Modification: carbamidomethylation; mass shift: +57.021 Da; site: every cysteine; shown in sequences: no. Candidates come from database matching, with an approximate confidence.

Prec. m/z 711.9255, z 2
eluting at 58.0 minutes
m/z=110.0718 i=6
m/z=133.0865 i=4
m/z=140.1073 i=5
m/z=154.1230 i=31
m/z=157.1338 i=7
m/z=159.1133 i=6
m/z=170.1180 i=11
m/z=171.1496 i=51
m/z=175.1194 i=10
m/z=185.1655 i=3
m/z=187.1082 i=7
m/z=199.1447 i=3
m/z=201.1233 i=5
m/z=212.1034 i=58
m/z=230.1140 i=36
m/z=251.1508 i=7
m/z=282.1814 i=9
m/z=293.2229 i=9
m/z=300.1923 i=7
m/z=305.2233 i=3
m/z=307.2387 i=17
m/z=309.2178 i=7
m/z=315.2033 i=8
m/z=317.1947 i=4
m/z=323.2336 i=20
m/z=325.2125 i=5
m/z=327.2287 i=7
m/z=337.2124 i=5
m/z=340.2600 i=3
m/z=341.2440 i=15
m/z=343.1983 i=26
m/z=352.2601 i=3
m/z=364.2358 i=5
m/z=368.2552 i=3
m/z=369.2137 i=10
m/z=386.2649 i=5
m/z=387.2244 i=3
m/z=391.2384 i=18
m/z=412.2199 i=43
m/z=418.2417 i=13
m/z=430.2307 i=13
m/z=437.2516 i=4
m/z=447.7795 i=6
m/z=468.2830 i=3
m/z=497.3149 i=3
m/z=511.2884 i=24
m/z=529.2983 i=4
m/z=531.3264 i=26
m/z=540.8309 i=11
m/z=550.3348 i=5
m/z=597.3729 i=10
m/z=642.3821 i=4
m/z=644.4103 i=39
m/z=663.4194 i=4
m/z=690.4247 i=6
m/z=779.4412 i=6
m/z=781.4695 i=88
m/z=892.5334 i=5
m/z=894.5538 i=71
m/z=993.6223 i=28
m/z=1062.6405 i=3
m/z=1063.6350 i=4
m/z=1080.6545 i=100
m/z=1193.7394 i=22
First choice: [+43.0058]-SVISVIHLITAAR
ID confidence: very likely, 85%
Close rivals: none in contention
Monoisotopic mass: 1421.8354 Da
Error: +0.7 ppm
Matched intensity: 75%
Cleavages seen: 10 of 12
Protein match: CDP-diacylglycerol--inositol 3-phosphatidyltransferase (Cdipt, Q8VDP6)
Position in protein: 187-199
Precursor neutral mass: 1421.836 Da
Fragment ions:
m/z=110.0718 i=6 ion=immonium H
m/z=133.0865 i=4 ion=?
m/z=140.1073 i=5 ion=?
m/z=154.1230 i=31 ion=?
m/z=157.1338 i=7 ion=?
m/z=159.1133 i=6 ion=internal SV-CO
m/z=170.1180 i=11 ion=?
m/z=171.1496 i=51 ion=?
m/z=175.1194 i=10 ion=y1
m/z=185.1655 i=3 ion=?
m/z=187.1082 i=7 ion=internal SV
m/z=199.1447 i=3 ion=?
m/z=201.1233 i=5 ion=internal IS
m/z=212.1034 i=58 ion=b2-H2O
m/z=230.1140 i=36 ion=b2
m/z=251.1508 i=7 ion=internal IH
m/z=282.1814 i=9 ion=internal VIS-H2O
m/z=293.2229 i=9 ion=?
m/z=300.1923 i=7 ion=internal VIS
m/z=305.2233 i=3 ion=?
m/z=307.2387 i=17 ion=?
m/z=309.2178 i=7 ion=?
m/z=315.2033 i=8 ion=a3
m/z=317.1947 i=4 ion=y3
m/z=323.2336 i=20 ion=?
m/z=325.2125 i=5 ion=?
m/z=327.2287 i=7 ion=?
m/z=337.2124 i=5 ion=?
m/z=340.2600 i=3 ion=?
m/z=341.2440 i=15 ion=?
m/z=343.1983 i=26 ion=b3
m/z=352.2601 i=3 ion=?
m/z=364.2358 i=5 ion=internal IHL
m/z=368.2552 i=3 ion=?
m/z=369.2137 i=10 ion=?
m/z=386.2649 i=5 ion=?
m/z=387.2244 i=3 ion=?
m/z=391.2384 i=18 ion=y7(2+)
m/z=412.2199 i=43 ion=b4-H2O
m/z=418.2417 i=13 ion=y4
m/z=430.2307 i=13 ion=b4
m/z=437.2516 i=4 ion=internal SVIH
m/z=447.7795 i=6 ion=y8(2+)
m/z=468.2830 i=3 ion=?
m/z=497.3149 i=3 ion=y9(2+)
m/z=511.2884 i=24 ion=b5-H2O
m/z=529.2983 i=4 ion=b5
m/z=531.3264 i=26 ion=y5
m/z=540.8309 i=11 ion=y10(2+)
m/z=550.3348 i=5 ion=?
m/z=597.3729 i=10 ion=y11(2+)
m/z=642.3821 i=4 ion=b6
m/z=644.4103 i=39 ion=y6
m/z=663.4194 i=4 ion=?
m/z=690.4247 i=6 ion=?
m/z=779.4412 i=6 ion=b7
m/z=781.4695 i=88 ion=y7
m/z=892.5334 i=5 ion=b8
m/z=894.5538 i=71 ion=y8
m/z=993.6223 i=28 ion=y9
m/z=1062.6405 i=3 ion=y10-H2O
m/z=1063.6350 i=4 ion=y10-NH3
m/z=1080.6545 i=100 ion=y10
m/z=1193.7394 i=22 ion=y11

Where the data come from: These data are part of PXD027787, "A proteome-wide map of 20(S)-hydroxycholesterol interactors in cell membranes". This sample is of Mus musculus origin. Sample details: strain: NIH3T3; material: cell lysate; extract: biotinylated 20(S)-hydroxycholesterol probe pulldown. The digestion used trypsin. For these spectra the fragmentation method was HCD.